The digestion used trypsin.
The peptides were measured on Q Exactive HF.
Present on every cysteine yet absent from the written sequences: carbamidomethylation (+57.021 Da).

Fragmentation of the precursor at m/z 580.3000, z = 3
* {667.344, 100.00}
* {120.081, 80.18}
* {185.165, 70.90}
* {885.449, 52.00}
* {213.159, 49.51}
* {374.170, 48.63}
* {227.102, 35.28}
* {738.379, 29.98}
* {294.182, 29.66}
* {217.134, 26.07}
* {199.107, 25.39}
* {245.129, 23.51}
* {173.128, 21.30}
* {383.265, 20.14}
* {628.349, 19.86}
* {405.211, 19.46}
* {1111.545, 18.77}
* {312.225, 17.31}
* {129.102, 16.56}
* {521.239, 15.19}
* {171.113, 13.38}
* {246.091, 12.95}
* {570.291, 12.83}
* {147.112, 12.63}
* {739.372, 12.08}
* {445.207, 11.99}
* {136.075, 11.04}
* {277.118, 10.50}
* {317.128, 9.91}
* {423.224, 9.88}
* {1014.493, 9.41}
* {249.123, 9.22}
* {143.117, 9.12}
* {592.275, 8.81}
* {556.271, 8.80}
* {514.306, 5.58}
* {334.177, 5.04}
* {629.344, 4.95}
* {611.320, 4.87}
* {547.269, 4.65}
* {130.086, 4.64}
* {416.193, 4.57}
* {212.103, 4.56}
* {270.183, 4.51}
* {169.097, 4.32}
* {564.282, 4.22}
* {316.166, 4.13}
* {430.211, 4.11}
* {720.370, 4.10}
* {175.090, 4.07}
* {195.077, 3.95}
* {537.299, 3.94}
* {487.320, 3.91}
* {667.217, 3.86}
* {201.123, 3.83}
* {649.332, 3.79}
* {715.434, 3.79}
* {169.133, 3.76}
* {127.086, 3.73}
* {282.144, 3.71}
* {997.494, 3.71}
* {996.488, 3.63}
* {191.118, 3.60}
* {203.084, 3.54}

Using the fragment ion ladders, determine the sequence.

Precursor record: m/z 580.3000 | charge 3+ | neutral mass 1737.878 Da.

y fragments, read from the C-terminus, starting with one water and one proton (19.018):
y1 147.112: +128.094 = K
y2 294.182: +147.070 = F
y3 423.224: +129.042 = E
y4 570.291: +147.067 = F
y5 667.344: +97.053 = P
y6 738.379: +71.035 = A
y7 885.449: +147.070 = F
y8 1014.493: +129.044 = E
y9 1111.545: +97.052 = P
Intact peptide (MH+) less the final y ion: 627.34 = residues not identified by this step

From the N-terminus, the b series, with one proton (1.007) as its origin:
b2 213.159: +212.152 = possibly L/I + V
b3 312.225: +99.066 = V
b4 383.265: +71.040 = A
b5 514.306: +131.041 = M
b6 628.349: +114.043 = N

Reading, N- to C-terminus: [212.152]VAMNPEFAPFEFK (unresolved stretches are given as masses).

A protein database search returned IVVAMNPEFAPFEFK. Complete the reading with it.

IV accounts for the 212.152 gap (calc. 212.152).
Total: 1737.880 Da calculated, 1737.878 Da from the precursor.

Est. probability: 99%
Assignments:
immonium F 120.081
y1-H2O 129.102
y1-NH3 130.086
internal VA-CO 143.117
y1 147.112
internal AP 169.097
internal VA 171.113
internal AM-CO 175.090
a2 185.165
internal PE-CO 199.107
internal AM 203.084
internal NP 212.103
b2 213.159
internal PF-CO 217.134
internal PE 227.102
internal PF 245.129
internal MN 246.091
internal EF-CO 249.123
internal VVA 270.183
internal EF 277.118
y2 294.182
b3 312.225
internal FAP 316.166
internal AMN 317.128
y5++ 334.177
internal PEF 374.170
b4 383.265
y3-H2O 405.211
internal VAMN 416.193
y3 423.224
internal PEFA 445.207
b5 514.306
internal PFEF 521.239
y9-H2O++ 547.269
y9++ 556.271
y4 570.291
b6-NH3 611.320
b6 628.349
y5-H2O 649.332
y5 667.344
y6-H2O 720.370
y6 738.379
y7 885.449
y8-H2O 996.488
y8-H2O isotope 997.494
y8 1014.493
y9 1111.545